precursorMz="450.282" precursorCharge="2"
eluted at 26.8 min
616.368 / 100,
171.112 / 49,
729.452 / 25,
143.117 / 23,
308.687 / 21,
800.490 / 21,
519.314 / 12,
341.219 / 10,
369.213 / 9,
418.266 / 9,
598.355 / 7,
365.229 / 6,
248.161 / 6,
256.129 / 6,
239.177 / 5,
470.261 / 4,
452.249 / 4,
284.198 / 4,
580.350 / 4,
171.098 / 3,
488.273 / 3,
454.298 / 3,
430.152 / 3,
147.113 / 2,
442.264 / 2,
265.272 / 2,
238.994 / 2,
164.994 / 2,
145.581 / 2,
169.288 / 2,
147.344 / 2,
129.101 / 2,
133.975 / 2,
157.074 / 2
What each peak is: y1 = 147.11, y2 = 248.16, y4 = 418.27, y5 = 519.31, y6 = 616.37, y6++ = 308.69, y7 = 729.45, y7++ = 365.23, y8 = 800.49, b2 = 171.11, b3 = 284.20, y1-H2O = 129.10, y6-H2O = 598.36, a2 = 143.12, internal-PTG = 256.13, internal-LPTG = 369.21, internal-PTGLT = 470.26
Candidate: VALPTGLTK
Confidence in the match: confident
Not ruled out: none found
Modified residues: none | Molecular formula: C41H74N10O12 | Calculated mass: 898.5488 Da | Cleavages seen: 7 of 8 | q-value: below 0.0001 | Neutral mass: 898.549 Da | Residues the ladder does not order: G6-L7

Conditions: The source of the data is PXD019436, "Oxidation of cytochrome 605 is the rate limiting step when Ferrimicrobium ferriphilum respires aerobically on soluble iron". The sample was taken from Ferrimicrobium acidiphilum DSM 19497. Sample conditions: strain: DSM 19497; material: cells. The digesting enzyme was trypsin. Which instrument and fragmentation? Orbitrap Fusion and HCD.